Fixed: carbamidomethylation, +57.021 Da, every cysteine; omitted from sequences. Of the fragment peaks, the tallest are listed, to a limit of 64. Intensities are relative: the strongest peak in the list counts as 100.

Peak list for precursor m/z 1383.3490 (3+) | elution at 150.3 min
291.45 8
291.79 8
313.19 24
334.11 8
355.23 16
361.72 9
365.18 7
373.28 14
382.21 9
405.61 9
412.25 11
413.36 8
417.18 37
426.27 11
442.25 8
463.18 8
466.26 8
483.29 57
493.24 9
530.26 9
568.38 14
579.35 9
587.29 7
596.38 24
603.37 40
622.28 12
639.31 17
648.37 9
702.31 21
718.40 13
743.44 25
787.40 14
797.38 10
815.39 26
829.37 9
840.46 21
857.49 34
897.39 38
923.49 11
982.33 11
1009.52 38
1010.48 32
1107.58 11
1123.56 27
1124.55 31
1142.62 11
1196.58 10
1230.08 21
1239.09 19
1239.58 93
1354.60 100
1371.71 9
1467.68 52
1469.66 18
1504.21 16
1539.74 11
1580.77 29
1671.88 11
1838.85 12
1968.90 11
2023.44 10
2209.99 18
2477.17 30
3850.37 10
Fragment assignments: 373.28 is y3 +LLK, 603.37 is y5 +TE, 718.40 is y6 +D, 1009.52 is y9 +SGF, 1124.55 is y10 +D, 1239.58 is y11 +D, 1354.60 is y12 +D, 1467.68 is y13 +I, 1580.77 is y14 +L, 1838.85 is y16 +EE, 2209.99 is y19 +NQE, 2477.17 is y22 +PGL, 1239.09 is y22^2, 412.25 is b4, 483.29 is b5 +A, 596.38 is b6 +I, 743.44 is b7 +F, 857.49 is b8 +N, 1142.62 is b11 +PST, 1671.88 is b16, 1230.08 is y22-18^2, 466.26 is b5-17, 579.35 is b6-17, 840.46 is b8-17, 568.38 is a6, 313.19 is int. LQA, 382.21 is int. PGLN, 417.18 is int. PFGD, 426.27 is int. LQAI, 530.26 is int. PSTPF, 639.31 is int. PGLNQE
Rank 1: AVLQAIFNPSTPFGDIPGLNQEEELIDDDSGFDTELLK - strong, 90%
Molecular formula: C185H283N43O65 | Explained intensity: 66% | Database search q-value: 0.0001 | Precursor neutral mass: 4147.025 Da | Stretches of unproven order: A1-Q4, P9-T11, P12-I16, P17-L19, N20-E22, S30-F32, T34-E35, L36-K38

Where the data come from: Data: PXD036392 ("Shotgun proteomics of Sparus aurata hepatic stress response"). Sample origin: Sparus aurata. The sample: material: liver; trial: overcrowding; time: 54 days. Digestion of the proteins employed trypsin. Mass spectrometer used: Q Exactive.